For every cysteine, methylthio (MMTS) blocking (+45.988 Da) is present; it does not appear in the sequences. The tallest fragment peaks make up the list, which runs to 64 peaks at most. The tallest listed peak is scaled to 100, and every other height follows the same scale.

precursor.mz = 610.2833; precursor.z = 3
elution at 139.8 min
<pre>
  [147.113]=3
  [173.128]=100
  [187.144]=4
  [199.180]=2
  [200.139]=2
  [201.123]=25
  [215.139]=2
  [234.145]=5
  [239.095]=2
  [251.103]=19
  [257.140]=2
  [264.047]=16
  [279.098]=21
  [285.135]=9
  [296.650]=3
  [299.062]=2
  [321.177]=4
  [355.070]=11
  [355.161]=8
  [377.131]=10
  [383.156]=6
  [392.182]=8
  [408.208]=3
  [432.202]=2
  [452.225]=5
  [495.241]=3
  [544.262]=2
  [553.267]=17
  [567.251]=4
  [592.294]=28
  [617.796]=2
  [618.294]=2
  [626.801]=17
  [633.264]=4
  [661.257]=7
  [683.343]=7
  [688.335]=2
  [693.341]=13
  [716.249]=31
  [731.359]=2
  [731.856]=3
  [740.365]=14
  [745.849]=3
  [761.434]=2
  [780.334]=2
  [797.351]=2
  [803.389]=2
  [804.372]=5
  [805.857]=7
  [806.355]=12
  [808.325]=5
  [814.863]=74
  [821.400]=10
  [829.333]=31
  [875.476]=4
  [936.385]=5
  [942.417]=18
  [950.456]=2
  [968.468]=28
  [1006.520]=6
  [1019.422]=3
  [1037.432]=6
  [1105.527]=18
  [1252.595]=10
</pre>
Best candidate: SLCNIFHFQTPSSSSK - confident
Mods: only the fixed ones | Elemental formula: C79H121N21O25S2 | Monoisotopic mass: 1827.8284 Da | Precursor mass error: -0.2 ppm | Bond coverage: 14 of 15 | Source protein: Probable helicase senataxin (Setx, A2AKX3) | Position in protein: 1635-1650 | Taxon: Mus musculus | Stretches of unproven order: S1-L2
What each peak is:
<pre>
  [147.113]=3 <y1>
  [173.128]=100 <a2>
  [187.144]=4 <none>
  [199.180]=2 <none>
  [200.139]=2 <none>
  [201.123]=25 <b2>
  [215.139]=2 <none>
  [234.145]=5 <y2>
  [239.095]=2 <none>
  [251.103]=19 <none>
  [257.140]=2 <internal-FH-28>
  [264.047]=16 <internal-CN>
  [279.098]=21 <none>
  [285.135]=9 <internal-FH>
  [296.650]=3 <y6(2+)>
  [299.062]=2 <none>
  [321.177]=4 <y3>
  [355.070]=11 <none>
  [355.161]=8 <none>
  [377.131]=10 <internal-LCN>
  [383.156]=6 <none>
  [392.182]=8 <none>
  [408.208]=3 <y4>
  [432.202]=2 <internal-FHF>
  [452.225]=5 <none>
  [495.241]=3 <y5>
  [544.262]=2 <y10-18(2+)>
  [553.267]=17 <y10(2+)>
  [567.251]=4 <none>
  [592.294]=28 <y6>
  [617.796]=2 <y11-18(2+)>
  [618.294]=2 <y11-17(2+)>
  [626.801]=17 <y11(2+)>
  [633.264]=4 <none>
  [661.257]=7 <none>
  [683.343]=7 <y12(2+)>
  [688.335]=2 <none>
  [693.341]=13 <y7>
  [716.249]=31 <none>
  [731.359]=2 <y13-18(2+)>
  [731.856]=3 <y13-17(2+)>
  [740.365]=14 <y13(2+)>
  [745.849]=3 <none>
  [761.434]=2 <none>
  [780.334]=2 <none>
  [797.351]=2 <none>
  [803.389]=2 <y8-18>
  [804.372]=5 <y8-17>
  [805.857]=7 <y14-18(2+)>
  [806.355]=12 <y14-17(2+)>
  [808.325]=5 <none>
  [814.863]=74 <y14(2+)>
  [821.400]=10 <y8>
  [829.333]=31 <none>
  [875.476]=4 <none>
  [936.385]=5 <none>
  [942.417]=18 <none>
  [950.456]=2 <y9-18>
  [968.468]=28 <y9>
  [1006.520]=6 <none>
  [1019.422]=3 <none>
  [1037.432]=6 <none>
  [1105.527]=18 <y10>
  [1252.595]=10 <y11>
</pre>

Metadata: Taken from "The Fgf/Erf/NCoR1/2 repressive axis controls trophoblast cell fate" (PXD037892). This sample is of Mus musculus origin. Sample conditions: strain: TSGFP trophoblast stem cell line; material: trophoblast stem cells; genotype: Tbl1x-3xFlag overexpression; treatment: PD0325901; dose: 3 µM; extract: anti-FLAG co-immunoprecipitation of nuclear extract, on-bead digest; method: Orbitrap Fusion Lumos. The digestion used trypsin. Fragmentation technique: HCD.